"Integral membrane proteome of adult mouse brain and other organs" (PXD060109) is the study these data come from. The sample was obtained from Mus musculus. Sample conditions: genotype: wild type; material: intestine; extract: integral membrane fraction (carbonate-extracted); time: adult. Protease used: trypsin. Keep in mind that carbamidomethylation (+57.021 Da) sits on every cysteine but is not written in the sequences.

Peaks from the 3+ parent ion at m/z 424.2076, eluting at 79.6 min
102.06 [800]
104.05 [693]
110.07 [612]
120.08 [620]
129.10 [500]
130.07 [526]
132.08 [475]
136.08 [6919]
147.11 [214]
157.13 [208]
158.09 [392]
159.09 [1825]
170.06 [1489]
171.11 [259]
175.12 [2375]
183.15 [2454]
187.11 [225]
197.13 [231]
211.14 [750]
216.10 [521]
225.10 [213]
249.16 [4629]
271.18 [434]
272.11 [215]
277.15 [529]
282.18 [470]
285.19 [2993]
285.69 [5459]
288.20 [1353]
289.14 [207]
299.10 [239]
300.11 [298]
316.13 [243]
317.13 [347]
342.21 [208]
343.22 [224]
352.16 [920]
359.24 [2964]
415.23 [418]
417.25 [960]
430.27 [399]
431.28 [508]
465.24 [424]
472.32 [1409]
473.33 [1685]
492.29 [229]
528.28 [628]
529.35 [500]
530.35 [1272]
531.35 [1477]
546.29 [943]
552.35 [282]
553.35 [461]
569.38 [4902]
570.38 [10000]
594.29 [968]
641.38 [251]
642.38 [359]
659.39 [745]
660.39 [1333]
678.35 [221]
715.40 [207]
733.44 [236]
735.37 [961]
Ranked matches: {"DVHLEMEEIR": "highly likely"}
Modified residues: none | Calculated monoisotopic mass: 1269.6023 Da | Precursor mass error: -1.1 ppm | Matched intensity: 15% | Protein match: Solute carrier family 2, facilitated glucose transporter member 5 (Slc2a5, Q9WV38) | Species: Mus musculus | Observed mass: 1269.601 Da | Order not shown by the fragments: D1-H3
Matched peaks:
mz,ion
102.06,imm. E
104.05,imm. M
110.07,imm. H
158.09,y1-NH3
175.12,y1
187.11,a2
271.18,y2-NH3
288.20,y2
352.16,b3
417.25,y3
465.24,b4
528.28,y4-H2O
546.29,y4
594.29,b5